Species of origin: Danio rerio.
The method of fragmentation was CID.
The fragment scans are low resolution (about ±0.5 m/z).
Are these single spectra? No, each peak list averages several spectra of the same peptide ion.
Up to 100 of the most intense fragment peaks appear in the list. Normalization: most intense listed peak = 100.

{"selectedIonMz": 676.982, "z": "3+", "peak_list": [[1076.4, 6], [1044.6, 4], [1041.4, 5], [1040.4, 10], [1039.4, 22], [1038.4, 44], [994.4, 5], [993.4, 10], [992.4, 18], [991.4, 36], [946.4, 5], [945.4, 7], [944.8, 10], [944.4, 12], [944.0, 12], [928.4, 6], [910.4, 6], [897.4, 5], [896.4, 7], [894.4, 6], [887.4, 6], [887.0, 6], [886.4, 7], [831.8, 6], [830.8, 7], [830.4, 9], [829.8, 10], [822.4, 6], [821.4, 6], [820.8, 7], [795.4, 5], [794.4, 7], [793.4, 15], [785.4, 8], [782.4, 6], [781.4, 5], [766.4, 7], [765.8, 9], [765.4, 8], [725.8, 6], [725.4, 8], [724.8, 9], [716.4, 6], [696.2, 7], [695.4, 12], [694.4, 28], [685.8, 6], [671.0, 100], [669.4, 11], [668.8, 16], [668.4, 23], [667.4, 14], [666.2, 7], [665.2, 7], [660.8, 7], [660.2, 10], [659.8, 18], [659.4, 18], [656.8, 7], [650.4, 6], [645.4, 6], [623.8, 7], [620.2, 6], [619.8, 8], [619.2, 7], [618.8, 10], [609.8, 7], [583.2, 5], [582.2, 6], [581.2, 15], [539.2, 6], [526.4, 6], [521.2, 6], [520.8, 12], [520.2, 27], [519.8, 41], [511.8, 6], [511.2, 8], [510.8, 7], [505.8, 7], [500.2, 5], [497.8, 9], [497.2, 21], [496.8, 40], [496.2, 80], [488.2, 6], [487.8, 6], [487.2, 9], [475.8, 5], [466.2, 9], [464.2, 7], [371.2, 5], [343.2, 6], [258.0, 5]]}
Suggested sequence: AADIEC(cam)HLQPTVIDC(cam)MR
Confidence in the match: very strong
Modifications: carbamidomethylation on C6 and carbamidomethylation on C15 | Order not fixed by the main ion series: C6-L8, C15-R17
Peak assignments: 466.2 -> y3 | 581.2 -> y4 | 694.4 -> y5 | 793.4 -> y6 | 894.4 -> y7 | 991.4 -> y8 | 496.2 -> y8++ | 765.8 -> y12++ | 829.8 -> y13++ | 886.4 -> y14++ | 944.4 -> y15++ | 258.0 -> b3 | 371.2 -> b4 | 500.2 -> b5 | 910.4 -> b8 | 1038.4 -> b9 | 519.8 -> b9++ | 618.8 -> b11++ | 668.4 -> b12++ | 724.8 -> b13++ | 659.4 -> b12-H2O++ | 671.0 -> parent-H2O+++ | 582.2 -> y4 13C | 695.4 -> y5 13C | 794.4 -> y6 13C | 992.4 -> y8 13C | 1039.4 -> b9 13C